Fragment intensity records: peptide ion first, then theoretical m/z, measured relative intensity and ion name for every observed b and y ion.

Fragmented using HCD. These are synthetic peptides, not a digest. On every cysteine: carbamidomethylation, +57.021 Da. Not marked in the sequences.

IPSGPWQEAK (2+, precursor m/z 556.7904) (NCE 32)
```text
[147.113 5] "y1"
[211.144 6] "b2"
[218.150 9] "y2"
[298.176 2] "b3"
[347.193 3] "y3"
[355.198 1] "b4"
[379.695 5] "y6++"
[408.206 2] "y7++"
[451.722 2] "y8++"
[475.251 3] "y4"
[500.248 100] "y9++"
[661.330 2] "y5"
[758.383 8] "y6"
[766.388 1] "b7"
[815.405 20] "y7"
[895.431 2] "b8"
[902.437 39] "y8"
[966.468 1] "b9"
[999.489 17] "y9"
```

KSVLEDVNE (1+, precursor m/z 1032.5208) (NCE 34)
```text
[148.060 1] "y1"
[216.134 14] "b2"
[262.103 21] "y2"
[315.203 26] "b3"
[361.172 5] "y3"
[428.287 44] "b4"
[476.199 2] "y4"
[557.329 56] "b5"
[605.241 2] "y5"
[672.356 100] "b6"
[718.325 3] "y6"
[771.425 51] "b7"
[885.468 17] "b8"
```

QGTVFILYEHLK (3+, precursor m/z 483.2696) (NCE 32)
```text
[147.113 7] "y1"
[186.087 1] "b2"
[260.197 9] "y2"
[287.135 4] "b3"
[345.184 11] "y5++"
[386.203 9] "b4"
[397.256 29] "y3"
[401.727 11] "y6++"
[458.269 2] "y7++"
[526.298 27] "y4"
[531.803 5] "y8++"
[533.272 14] "b5"
[646.356 4] "b6"
[689.362 100] "y5"
[802.446 98] "y6"
[915.530 17] "y7"
[1062.598 6] "y8"
```

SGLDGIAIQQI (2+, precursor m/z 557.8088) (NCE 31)
```text
[132.102 59] "y1"
[260.160 35] "y2"
[388.219 8] "y3"
[727.398 100] "b8"
[855.457 82] "b9"
[983.516 32] "b10"
```

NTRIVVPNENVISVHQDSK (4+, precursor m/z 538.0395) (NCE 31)
```text
[147.113 19] "y1"
[234.145 32] "y2"
[292.679 14] "b5++"
[307.648 4] "y5++"
[342.214 3] "b6++"
[349.172 6] "y3"
[357.182 3] "y6++"
[372.199 6] "b3"
[477.230 7] "y4"
[485.283 32] "b4"
[489.579 38] "y13+++"
[506.775 4] "y9++"
[584.352 100] "b5"
[614.289 27] "y5"
[628.318 6] "y11++"
[683.420 95] "b6"
[685.339 14] "y12++"
[713.358 13] "y6"
[733.865 35] "y13++"
[800.390 43] "y7"
[913.474 31] "y8"
[1012.542 5] "y9"
[1126.585 5] "y10"
```

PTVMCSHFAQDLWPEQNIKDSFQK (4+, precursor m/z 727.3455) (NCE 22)
```text
[147.113 9] "y1"
[199.108 34] "b2"
[298.176 9] "b3"
[407.173 8] "b7++"
[480.707 12] "b8++"
[507.256 5] "y12+++"
[509.272 7] "y4"
[516.226 13] "b9++"
[554.293 10] "y9++"
[580.255 13] "b10++"
[583.293 4] "y14+++"
[618.815 4] "y10++"
[624.299 3] "y5"
[637.768 34] "b11++"
[667.341 100] "y11++"
[694.310 28] "b12++"
[698.681 5] "y17+++"
[744.367 8] "y18+++"
[752.394 9] "y6"
[760.381 40] "y12++"
[787.350 27] "b13++"
[813.338 5] "b7"
[816.923 15] "y13++"
[826.722 9] "y20+++"
[870.402 16] "y21+++"
[874.436 12] "y14++"
[903.425 39] "y22+++"
[937.107 20] "y23+++"
[973.984 14] "y16++"
[1333.675 5] "y11"
[1387.613 8] "b12"
```

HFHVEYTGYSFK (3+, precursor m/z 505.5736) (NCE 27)
```text
[147.113 12] "y1"
[211.600 7] "b3++"
[261.135 20] "b4++"
[272.642 1] "y4++"
[285.135 12] "b2"
[294.181 9] "y2"
[325.656 100] "b5++"
[351.676 9] "y6++"
[381.213 14] "y3"
[407.188 33] "b6++"
[422.194 56] "b3"
[433.208 7] "y7++"
[457.711 14] "b7++"
[486.222 9] "b8++"
[497.729 1] "y8++"
[521.262 17] "b4"
[544.277 11] "y4"
[547.264 3] "y9++"
[567.754 6] "b9++"
[601.298 56] "y5"
[611.270 9] "b10++"
[615.793 1] "y10++"
[650.305 33] "b5"
[684.804 1] "b11++"
[689.327 8] "y11++"
[702.346 58] "y6"
[813.368 9] "b6"
[865.409 66] "y7"
[914.416 1] "b7"
[971.437 4] "b8"
[994.452 26] "y8"
[1093.520 3] "y9"
[1134.500 1] "b9"
[1221.532 2] "b10"
```

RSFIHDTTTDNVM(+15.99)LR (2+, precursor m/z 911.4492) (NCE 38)
```text
[175.119 71] "y1"
[288.203 20] "y2"
[504.293 19] "b4"
[587.778 29] "b10++"
[641.352 26] "b5"
[644.799 39] "b11++"
[756.379 100] "b6"
[857.426 18] "b7"
[1174.549 59] "b10"
[1288.592 11] "b11"
```

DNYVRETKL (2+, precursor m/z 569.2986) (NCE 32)
```text
[132.102 14] "y1"
[230.077 100] "b2"
[260.197 26] "y2"
[361.245 11] "y3"
[393.140 30] "b3"
[454.764 18] "y7++"
[503.751 4] "b8++"
[511.785 28] "y8++"
[646.388 44] "y5"
[648.310 16] "b5"
[745.457 65] "y6"
[878.400 73] "b7"
[908.520 63] "y7"
[1006.495 28] "b8"
```

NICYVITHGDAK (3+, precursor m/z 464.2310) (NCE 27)
```text
[147.113 44] "y1"
[218.150 63] "y2"
[228.134 29] "b2"
[314.656 6] "y6++"
[333.177 6] "y3"
[371.198 20] "y7++"
[388.165 7] "b3"
[390.198 17] "y4"
[420.732 11] "y8++"
[502.264 36] "y9++"
[527.257 24] "y5"
[582.279 100] "y10++"
[628.305 57] "y6"
[638.821 19] "y11++"
[741.389 65] "y7"
[840.457 67] "y8"
[1003.521 8] "y9"
```